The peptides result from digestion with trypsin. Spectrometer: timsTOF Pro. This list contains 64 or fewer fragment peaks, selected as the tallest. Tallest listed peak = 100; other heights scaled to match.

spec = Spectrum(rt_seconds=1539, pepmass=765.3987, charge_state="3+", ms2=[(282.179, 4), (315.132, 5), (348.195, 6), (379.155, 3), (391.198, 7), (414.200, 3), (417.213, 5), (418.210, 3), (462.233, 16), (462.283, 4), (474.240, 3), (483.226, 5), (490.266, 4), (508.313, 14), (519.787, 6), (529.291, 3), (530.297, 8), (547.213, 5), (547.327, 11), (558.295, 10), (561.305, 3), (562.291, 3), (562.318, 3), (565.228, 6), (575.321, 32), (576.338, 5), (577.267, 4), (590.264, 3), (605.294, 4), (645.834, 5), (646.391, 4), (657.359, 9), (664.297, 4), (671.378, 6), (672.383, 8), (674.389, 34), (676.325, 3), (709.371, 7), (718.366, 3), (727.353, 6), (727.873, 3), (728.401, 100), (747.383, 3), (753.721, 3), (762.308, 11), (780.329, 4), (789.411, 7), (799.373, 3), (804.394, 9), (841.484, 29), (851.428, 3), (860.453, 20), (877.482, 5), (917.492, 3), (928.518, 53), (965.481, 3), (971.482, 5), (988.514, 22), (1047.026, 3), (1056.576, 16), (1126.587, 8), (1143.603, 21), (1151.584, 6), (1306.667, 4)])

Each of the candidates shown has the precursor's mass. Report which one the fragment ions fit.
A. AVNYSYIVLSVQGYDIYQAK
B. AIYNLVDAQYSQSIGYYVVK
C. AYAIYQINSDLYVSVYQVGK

The answer is AIYNLVDAQYSQSIGYYVVK, option B. How many b and y ions does each candidate match? 0 for A, 16 for B and 0 for C.

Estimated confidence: near certain
Identified fragments:
y6	728.401
y8	928.518
b6	674.389
b5	575.321
y7	841.484
b9	988.514
y10	1143.603
b8	860.453
b4	462.233
y9	1056.576
y4	508.313
a5	547.327
b5-17	558.295
b6-17	657.359
y10-17	1126.587
b7	789.411
int IYN	391.198
y9-18(2+)	519.787
y5	671.378
b10	1151.584
b3	348.195
int GYYV	483.226
b9-17	971.482
int DAQ	315.132
int YNLV	490.266
a6	646.391
y11	1306.667
y15-18(2+)	851.428
y17-17(2+)	965.481
int VDAQ	414.200
y18-17(2+)	1047.026